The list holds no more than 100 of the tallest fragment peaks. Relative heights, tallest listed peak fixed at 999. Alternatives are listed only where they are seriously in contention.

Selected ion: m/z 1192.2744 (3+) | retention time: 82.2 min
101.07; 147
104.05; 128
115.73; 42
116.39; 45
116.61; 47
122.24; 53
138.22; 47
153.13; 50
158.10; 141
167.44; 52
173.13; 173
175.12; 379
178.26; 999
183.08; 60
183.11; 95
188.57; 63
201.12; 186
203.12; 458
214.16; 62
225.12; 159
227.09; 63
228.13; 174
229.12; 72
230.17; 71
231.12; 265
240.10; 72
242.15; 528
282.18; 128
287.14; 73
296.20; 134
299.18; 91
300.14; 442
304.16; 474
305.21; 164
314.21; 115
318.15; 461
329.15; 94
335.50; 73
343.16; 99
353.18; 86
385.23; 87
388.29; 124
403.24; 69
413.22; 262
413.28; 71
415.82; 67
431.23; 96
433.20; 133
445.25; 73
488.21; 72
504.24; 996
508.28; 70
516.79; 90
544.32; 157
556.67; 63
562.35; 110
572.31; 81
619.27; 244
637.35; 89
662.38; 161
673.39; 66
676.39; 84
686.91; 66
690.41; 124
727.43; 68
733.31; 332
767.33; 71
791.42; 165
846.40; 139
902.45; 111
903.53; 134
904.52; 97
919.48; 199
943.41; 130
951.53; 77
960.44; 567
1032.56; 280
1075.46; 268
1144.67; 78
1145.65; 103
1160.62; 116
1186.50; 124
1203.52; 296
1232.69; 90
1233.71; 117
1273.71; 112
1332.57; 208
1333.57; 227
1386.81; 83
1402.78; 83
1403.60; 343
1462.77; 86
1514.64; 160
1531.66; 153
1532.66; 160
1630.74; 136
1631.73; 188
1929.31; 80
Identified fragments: 504.24 = y4 | 960.44 = y8 | 242.15 = LQ internal | 304.16 = y2 | 318.15 = b3 | 203.12 = a2 | 300.14 = b3-H2O | 175.12 = y1 | 1403.60 = y12 | 733.31 = y6 | 1203.52 = y10 | 1075.46 = y9 | 231.12 = b2 | 413.22 = b4-H2O | 619.27 = y5 | 1333.57 = y11 M+1 | 1332.57 = y11 | 1631.73 = y14 M+1 | 201.12 = SL internal | 228.13 = QV internal | 173.13 = SL-CO internal | 791.42 = EK(+304.21)ND internal | 305.21 = cleaved tag | 662.38 = K(+304.21)ND internal | 1532.66 = y13 M+1 | 1514.64 = y13-NH3 | 544.32 = b5 | 1531.66 = y13 | 101.07 = Imm-Q | 846.40 = y7 | 1630.74 = y14 | 296.20 = SLL-H2O internal | 433.20 = y3 | 943.41 = y8-NH3 | 104.05 = Imm-M | 690.41 = QEK(+304.21) internal | 1186.50 = y10-NH3 | 1233.71 = b8 | 314.21 = SLL internal | 562.35 = EK(+304.21) internal | 343.16 = NDL internal | 431.23 = b4 | 183.11 = SL-H2O internal | 329.15 = QAE internal | 676.39 = EK(+304.21)N internal | 287.14 = y2-NH3 | 229.12 = DL internal | 413.28 = VSLL internal | 403.24 = a4 | 214.16 = LQ-CO internal
Best candidate: MVSLLQEK(+304.21)NDLQLQVQAEQDNLNDAEER (99%)
Modifications: a TMTpro tag on K8
Theoretical neutral mass: 3573.7905 Da
Error: +3.0 ppm
Intensity explained: 68%
Bonds covered: 19 of 27
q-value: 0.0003
Taxon: Mus musculus
Observed mass: 3573.801 Da

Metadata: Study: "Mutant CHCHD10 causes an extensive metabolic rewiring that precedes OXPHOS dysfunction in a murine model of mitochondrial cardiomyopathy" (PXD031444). The sample was taken from Mus musculus. Heart tissue was minced, homogenized and lysed in 9 M urea, 50 mM Tris pH 8 with phosphatase and protease inhibitors. LC-MS/MS was run on an Orbitrap Fusion Lumos. Conditions of this sample: material: heart. Protease: trypsin. Instrument = Orbitrap Fusion Lumos; fragmentation = HCD.